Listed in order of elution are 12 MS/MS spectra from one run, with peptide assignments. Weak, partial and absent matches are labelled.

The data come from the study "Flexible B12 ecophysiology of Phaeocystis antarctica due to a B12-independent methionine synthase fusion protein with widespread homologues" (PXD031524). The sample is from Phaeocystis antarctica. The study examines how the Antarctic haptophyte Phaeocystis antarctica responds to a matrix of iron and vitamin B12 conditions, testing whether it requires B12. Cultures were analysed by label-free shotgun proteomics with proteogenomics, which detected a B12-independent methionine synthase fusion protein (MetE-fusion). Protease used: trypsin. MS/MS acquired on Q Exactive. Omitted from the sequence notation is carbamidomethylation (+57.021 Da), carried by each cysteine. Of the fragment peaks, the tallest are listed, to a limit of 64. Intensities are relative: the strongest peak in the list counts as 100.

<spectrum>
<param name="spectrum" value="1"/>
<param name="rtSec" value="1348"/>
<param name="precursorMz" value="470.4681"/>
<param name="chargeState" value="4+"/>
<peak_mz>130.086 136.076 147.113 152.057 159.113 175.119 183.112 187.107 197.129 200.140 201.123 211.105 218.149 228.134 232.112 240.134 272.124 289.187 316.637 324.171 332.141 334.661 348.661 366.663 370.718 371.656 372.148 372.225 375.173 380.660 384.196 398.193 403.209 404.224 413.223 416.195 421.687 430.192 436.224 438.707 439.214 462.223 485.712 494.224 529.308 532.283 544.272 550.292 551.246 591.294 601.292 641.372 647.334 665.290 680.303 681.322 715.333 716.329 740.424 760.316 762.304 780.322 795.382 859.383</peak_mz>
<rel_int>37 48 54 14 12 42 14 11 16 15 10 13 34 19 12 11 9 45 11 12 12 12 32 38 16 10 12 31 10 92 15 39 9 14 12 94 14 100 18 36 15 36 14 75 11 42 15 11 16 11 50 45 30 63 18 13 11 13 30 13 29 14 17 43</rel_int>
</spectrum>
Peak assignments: 430.192 -> b7++, 380.660 -> b6++, 494.224 -> b8++, 665.290 -> y7, 147.113 -> y1, 601.292 -> y7-CH4SO, 289.187 -> y3, 859.383 -> b7, 130.086 -> y1-NH3, 218.149 -> y2, 372.225 -> y4-CH4SO, 762.304 -> y8-NH3, 228.134 -> internal VQ, 436.224 -> y4, 551.246 -> y5, 200.140 -> b2, 544.272 -> y6-CH4SO, 183.112 -> b2-NH3, 485.712 -> b8-NH3++, 421.687 -> b7-NH3++, 760.316 -> b6, 372.148 -> b6-NH3++, 715.333 -> y8-CH4SO, 201.123 -> y2-NH3, 371.656 -> b6-H2O++
Sequence: KAHMM[Dioxidation]EVQINGGDM[Oxidation]AAK, tentative; or KAHM[Dioxidation]MEVQINGGDM[Oxidation]AAK, tentative
Localization is not certain.
Protein match: Ribosomal protein L3 (PANT1444_LOCUS20510, A0A7S0NGC1); Protein positions: 175-191; Observed mass: 1877.843 Da

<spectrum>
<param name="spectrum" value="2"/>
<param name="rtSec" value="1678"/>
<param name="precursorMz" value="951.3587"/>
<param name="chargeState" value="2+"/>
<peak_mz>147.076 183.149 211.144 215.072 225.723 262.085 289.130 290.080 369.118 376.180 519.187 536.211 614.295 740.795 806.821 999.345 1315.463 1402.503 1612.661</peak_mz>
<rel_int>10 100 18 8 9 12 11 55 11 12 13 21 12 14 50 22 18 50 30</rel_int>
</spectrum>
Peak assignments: 183.149 -> internal PI-CO, 290.080 -> b2, 806.821 -> y14++, 1402.503 -> y12, 999.345 -> y8, 536.211 -> y4, 1315.463 -> y11, 211.144 -> internal PI, 519.187 -> y4-NH3, 376.180 -> y3, 262.085 -> a2, 614.295 -> internal PISCGV, 369.118 -> b3-H2O, 289.130 -> internal CK
Sequence: ECPISCGVCSTDCKDN, good
Modified residues: only the fixed ones; Calculated mass: 1900.7060 Da; Backbone bonds with an ion: 6 of 15; Observed mass: 1900.703 Da

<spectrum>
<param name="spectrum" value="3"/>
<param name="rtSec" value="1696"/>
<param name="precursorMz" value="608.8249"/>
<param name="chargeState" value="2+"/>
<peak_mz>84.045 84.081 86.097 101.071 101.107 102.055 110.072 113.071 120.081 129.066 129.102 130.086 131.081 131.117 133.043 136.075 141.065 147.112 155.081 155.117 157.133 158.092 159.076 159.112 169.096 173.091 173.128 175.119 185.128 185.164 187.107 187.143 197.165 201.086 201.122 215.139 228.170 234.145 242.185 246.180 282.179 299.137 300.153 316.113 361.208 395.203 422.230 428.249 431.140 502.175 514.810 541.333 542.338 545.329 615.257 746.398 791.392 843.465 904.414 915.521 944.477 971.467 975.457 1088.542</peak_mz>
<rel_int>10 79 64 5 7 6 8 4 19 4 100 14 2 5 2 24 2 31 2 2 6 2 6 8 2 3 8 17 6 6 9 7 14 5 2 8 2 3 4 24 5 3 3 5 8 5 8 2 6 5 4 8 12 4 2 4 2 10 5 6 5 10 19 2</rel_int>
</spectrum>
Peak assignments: 129.102 -> y1-H2O, 84.081 -> Imm-K-NH3, 86.097 -> Imm-L/I, 147.112 -> y1, 246.180 -> y2, 975.457 -> y9, 130.086 -> y1-NH3, 971.467 -> b9, 361.208 -> y3, 101.107 -> a1, 431.140 -> internal DDE[Methyl]G, 395.203 -> y7++, 904.414 -> y8, 316.113 -> internal DE[Methyl]G, 242.185 -> b2, 300.153 -> internal IAD, 1088.542 -> y10, 428.249 -> b4, 228.170 -> y2-H2O
Sequence: KIADDE[Methyl]GIDVK, speculative; or KIADDEGID[Methyl]VK, speculative; or KIADD[Methyl]EGIDVK, speculative
Localization is not certain.
Observed mass: 1215.635 Da

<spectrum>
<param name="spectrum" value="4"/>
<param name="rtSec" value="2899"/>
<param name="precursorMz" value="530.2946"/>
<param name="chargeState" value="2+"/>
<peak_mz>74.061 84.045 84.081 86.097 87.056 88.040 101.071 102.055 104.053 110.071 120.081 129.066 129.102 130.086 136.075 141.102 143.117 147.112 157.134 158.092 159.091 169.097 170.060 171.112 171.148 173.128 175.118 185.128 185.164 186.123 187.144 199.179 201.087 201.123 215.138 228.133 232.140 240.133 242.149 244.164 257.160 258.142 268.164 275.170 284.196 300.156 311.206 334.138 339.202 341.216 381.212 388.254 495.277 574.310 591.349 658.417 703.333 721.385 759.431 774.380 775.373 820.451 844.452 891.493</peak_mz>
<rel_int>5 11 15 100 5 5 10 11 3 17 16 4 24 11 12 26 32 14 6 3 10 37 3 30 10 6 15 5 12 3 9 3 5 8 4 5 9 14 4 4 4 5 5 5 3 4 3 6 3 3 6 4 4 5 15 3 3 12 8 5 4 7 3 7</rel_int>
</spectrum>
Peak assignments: 86.097 -> Imm-L/I, 143.117 -> a2, 171.112 -> b2, 129.102 -> y1-H2O, 120.081 -> Imm-F, 84.081 -> Imm-K-NH3, 591.349 -> y5, 147.112 -> y1, 102.055 -> Imm-E, 84.045 -> Imm-E-H2O, 130.086 -> y1-NH3, 759.431 -> y7, 381.212 -> y3, 300.156 -> b3
Sequence: VAEPAPLSFK picked at isotope +1, good
Modified residues: none; Calculated mass: 1057.5808 Da; Backbone bonds with an ion: 5 of 9; Protein match: Uncharacterized protein (PANT1444_LOCUS2841, A0A7S0HBJ4); Protein positions: 495-504; Observed mass: 1058.575 Da (M+1 peak)

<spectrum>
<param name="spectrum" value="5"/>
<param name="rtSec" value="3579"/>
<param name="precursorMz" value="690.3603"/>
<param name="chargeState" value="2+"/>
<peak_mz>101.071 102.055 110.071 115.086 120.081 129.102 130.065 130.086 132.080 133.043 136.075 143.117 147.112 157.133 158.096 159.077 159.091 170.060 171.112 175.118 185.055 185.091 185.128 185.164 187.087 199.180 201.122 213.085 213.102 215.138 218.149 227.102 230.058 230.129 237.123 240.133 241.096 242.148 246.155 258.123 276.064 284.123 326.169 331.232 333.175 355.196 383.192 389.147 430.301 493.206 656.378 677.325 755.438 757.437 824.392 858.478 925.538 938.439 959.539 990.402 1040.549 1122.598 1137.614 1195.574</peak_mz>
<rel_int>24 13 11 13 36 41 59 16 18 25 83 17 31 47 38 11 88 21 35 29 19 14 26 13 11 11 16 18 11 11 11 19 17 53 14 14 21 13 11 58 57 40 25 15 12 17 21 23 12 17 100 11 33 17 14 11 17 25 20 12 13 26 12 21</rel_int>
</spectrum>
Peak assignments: 157.133 -> a2, 129.102 -> y1-H2O, 120.081 -> Imm-F, 147.112 -> y1, 185.128 -> b2, 133.043 -> Imm-C(cam), 938.439 -> y8, 1195.574 -> y11, 130.086 -> y1-NH3, 331.232 -> y3, 824.392 -> y7, 102.055 -> Imm-E, 242.148 -> b3, 677.325 -> y6
Sequence: ALGTVNFCEGALK, fair
Observed mass: 1378.706 Da

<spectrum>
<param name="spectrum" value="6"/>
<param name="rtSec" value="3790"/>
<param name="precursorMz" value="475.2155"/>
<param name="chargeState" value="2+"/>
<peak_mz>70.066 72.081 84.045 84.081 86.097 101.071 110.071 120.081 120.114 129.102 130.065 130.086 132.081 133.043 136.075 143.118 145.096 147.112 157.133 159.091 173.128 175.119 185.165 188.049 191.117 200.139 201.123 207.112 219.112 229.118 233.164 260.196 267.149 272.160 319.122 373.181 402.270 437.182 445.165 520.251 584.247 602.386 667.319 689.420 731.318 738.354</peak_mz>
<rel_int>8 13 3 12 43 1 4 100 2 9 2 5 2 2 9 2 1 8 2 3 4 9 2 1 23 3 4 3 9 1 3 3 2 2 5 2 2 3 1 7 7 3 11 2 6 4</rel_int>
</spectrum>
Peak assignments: 120.081 -> Imm-F, 191.117 -> a2, 667.319 -> y5-CH4SO, 175.119 -> y1, 219.112 -> b2, 520.251 -> y4-CH4SO, 584.247 -> y4, 731.318 -> y5, 738.354 -> y6-CH4SO, 437.182 -> y3, 373.181 -> y3-CH4SO
Sequence: FAFFM[Oxidation]DR, tentative
Observed mass: 948.416 Da

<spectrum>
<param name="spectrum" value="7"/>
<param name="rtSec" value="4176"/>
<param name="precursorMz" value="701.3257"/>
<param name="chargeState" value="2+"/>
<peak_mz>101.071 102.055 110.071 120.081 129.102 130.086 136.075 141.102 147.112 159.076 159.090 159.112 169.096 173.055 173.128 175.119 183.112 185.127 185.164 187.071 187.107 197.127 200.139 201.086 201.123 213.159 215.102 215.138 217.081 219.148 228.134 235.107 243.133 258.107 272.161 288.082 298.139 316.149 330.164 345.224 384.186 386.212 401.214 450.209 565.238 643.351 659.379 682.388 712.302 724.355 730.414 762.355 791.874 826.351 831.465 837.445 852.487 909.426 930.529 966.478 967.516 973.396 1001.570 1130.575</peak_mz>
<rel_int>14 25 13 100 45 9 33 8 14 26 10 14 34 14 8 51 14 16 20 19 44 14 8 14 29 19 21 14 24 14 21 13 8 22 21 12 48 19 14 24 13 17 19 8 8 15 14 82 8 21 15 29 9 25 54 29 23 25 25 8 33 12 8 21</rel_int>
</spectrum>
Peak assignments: 120.081 -> Imm-F, 175.119 -> y1, 136.075 -> Imm-Y, 837.445 -> y7, 102.055 -> Imm-E, 345.224 -> y3, 724.355 -> y6, 173.055 -> b2, 288.082 -> b3, 966.478 -> y8
Sequence: GDDFELTYDGLR picked at isotope +1, good
Modified residues: none; Calculated mass: 1399.6256 Da; Backbone bonds with an ion: 7 of 11; Protein match: Aminopeptidase N-like N-terminal domain-containing protein (PANT1444_LOCUS581, A0A7S0DWZ7); Protein positions: 11-22; Observed mass: 1400.637 Da (M+1 peak)

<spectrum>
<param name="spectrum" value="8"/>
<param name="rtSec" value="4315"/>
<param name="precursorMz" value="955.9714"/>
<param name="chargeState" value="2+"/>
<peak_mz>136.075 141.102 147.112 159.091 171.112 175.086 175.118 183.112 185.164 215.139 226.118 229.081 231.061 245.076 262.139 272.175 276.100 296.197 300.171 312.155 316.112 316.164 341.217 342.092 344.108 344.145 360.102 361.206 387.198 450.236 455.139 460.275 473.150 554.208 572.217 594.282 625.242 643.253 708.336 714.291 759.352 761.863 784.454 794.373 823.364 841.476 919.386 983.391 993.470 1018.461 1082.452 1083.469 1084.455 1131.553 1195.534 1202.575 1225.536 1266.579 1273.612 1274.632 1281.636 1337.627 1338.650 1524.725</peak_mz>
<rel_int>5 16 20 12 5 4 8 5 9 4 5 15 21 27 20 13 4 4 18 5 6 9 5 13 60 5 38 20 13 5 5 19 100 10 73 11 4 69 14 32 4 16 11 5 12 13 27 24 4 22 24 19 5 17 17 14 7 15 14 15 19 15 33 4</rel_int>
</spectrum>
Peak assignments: 1338.650 -> y13, 262.139 -> y2, 361.206 -> y3, 147.112 -> y1, 1281.636 -> y12, 460.275 -> y4, 841.476 -> y8, 387.198 -> b3, 159.091 -> Imm-W, 784.454 -> y7, 316.164 -> b2, 1524.725 -> y14
Sequence: IW[Oxidation]AWGPDNNGPNIVVDK, fair
Observed mass: 1909.928 Da

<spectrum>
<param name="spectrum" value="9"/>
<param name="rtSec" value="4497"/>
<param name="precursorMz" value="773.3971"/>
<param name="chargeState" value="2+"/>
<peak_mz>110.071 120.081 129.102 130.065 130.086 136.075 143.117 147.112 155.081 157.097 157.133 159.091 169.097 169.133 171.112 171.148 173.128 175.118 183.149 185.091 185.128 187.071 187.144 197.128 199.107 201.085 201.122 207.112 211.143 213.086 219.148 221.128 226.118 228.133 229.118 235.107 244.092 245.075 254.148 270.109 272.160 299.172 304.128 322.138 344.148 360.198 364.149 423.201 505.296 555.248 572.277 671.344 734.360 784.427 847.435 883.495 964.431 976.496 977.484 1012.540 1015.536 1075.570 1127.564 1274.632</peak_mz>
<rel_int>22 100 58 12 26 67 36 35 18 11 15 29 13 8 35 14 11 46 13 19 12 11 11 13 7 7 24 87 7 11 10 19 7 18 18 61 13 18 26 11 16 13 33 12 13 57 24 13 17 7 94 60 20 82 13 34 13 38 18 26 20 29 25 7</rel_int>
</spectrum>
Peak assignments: 120.081 -> Imm-F, 207.112 -> a2, 235.107 -> b2, 129.102 -> y1-H2O, 976.496 -> y9, 147.112 -> y1, 304.128 -> b3-H2O, 1075.570 -> y10, 130.086 -> y1-NH3, 734.360 -> y7, 505.296 -> y5, 847.435 -> y8, 322.138 -> b3
Sequence: SFSFVELNDGSTIK picked at isotope +2, good
Modified residues: none; Calculated mass: 1542.7566 Da; Backbone bonds with an ion: 8 of 13; Protein match: asparagine--tRNA ligase (PANT1444_LOCUS1679, A0A7S0DYW5); Protein positions: 72-85; Observed mass: 1544.780 Da (M+2 peak)

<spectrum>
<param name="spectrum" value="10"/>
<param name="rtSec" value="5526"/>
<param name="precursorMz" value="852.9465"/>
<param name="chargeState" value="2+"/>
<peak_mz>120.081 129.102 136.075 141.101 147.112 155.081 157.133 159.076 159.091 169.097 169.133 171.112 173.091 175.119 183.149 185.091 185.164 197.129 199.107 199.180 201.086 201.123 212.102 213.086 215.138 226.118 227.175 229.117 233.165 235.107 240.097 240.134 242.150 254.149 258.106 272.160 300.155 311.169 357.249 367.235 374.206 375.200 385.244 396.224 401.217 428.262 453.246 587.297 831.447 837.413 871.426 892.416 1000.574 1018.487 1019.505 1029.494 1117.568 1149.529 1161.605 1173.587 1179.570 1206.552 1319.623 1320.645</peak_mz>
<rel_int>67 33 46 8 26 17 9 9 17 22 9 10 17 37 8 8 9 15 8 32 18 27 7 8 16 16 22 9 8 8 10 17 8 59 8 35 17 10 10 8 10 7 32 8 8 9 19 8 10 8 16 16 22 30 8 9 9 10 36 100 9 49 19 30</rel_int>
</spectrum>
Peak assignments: 120.081 -> Imm-F, 254.149 -> internal PVG, 1206.552 -> y11, 175.119 -> y1, 272.160 -> internal LSA, 385.244 -> b4, 199.180 -> a2, 1018.487 -> y9, 227.175 -> b2, 1319.623 -> y12, 871.426 -> y8, 1149.529 -> y10, 357.249 -> a4, 428.262 -> y4, 367.235 -> b4-H2O, 242.150 -> internal ALG
Sequence: ILSALGMFEENAPVGR picked at isotope +1, firm
Modified residues: none; Calculated mass: 1702.8712 Da; Backbone bonds with an ion: 8 of 15; Protein match: Methenyltetrahydrofolate cyclohydrolase (PANT1444_LOCUS16719, A0A7S0F588); Protein positions: 164-179; Observed mass: 1703.878 Da (M+1 peak)

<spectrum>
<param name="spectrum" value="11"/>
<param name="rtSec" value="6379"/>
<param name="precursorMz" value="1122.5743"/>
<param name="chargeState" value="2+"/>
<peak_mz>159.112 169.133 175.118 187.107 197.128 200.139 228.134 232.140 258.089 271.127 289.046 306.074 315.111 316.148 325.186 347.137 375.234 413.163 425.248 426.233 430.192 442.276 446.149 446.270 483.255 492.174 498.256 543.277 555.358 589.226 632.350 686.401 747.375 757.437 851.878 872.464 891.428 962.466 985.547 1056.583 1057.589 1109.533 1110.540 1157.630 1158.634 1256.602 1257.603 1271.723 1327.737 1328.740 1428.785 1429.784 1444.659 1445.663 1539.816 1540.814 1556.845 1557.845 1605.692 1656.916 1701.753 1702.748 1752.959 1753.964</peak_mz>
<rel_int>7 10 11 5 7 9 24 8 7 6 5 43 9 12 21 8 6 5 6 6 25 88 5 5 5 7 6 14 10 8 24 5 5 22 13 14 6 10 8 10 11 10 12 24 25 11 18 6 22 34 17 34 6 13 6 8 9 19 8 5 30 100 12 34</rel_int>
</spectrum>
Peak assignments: none
Sequence: unassigned
Observed mass: 2243.134 Da

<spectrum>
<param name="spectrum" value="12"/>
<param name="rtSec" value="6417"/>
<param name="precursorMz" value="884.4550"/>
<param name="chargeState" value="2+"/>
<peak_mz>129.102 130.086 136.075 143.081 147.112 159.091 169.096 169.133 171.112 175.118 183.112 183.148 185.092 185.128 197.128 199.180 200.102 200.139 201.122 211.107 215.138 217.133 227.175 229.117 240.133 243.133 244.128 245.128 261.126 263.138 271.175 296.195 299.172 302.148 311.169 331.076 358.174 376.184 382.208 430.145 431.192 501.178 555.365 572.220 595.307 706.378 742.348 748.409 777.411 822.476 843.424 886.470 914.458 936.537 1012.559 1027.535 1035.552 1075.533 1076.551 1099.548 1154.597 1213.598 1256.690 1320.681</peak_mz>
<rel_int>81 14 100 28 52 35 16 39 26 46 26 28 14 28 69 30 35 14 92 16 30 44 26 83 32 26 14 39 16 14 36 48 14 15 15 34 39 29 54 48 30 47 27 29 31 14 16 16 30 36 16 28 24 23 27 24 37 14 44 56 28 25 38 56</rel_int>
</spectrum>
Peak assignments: 201.122 -> a2, 229.117 -> b2, 129.102 -> y1-H2O, 1320.681 -> y12, 147.112 -> y1, 1076.551 -> y10, 358.174 -> b3-H2O, 777.411 -> y7, 431.192 -> internal PFGE, 376.184 -> b3, 1012.559 -> y10-CH4SO, 211.107 -> b2-H2O, 302.148 -> internal PFG, 706.378 -> y6, 130.086 -> y1-NH3
Sequence: EVFAPFGELAEVALM[Oxidation]K picked at isotope +1, good
Modified residues: oxidation on M15; Calculated mass: 1765.8961 Da; Backbone bonds with an ion: 7 of 15; Protein match: RRM domain-containing protein (PANT1444_LOCUS18097, A0A7S0HYH2); Protein positions: 204-219; Observed mass: 1766.895 Da (M+1 peak)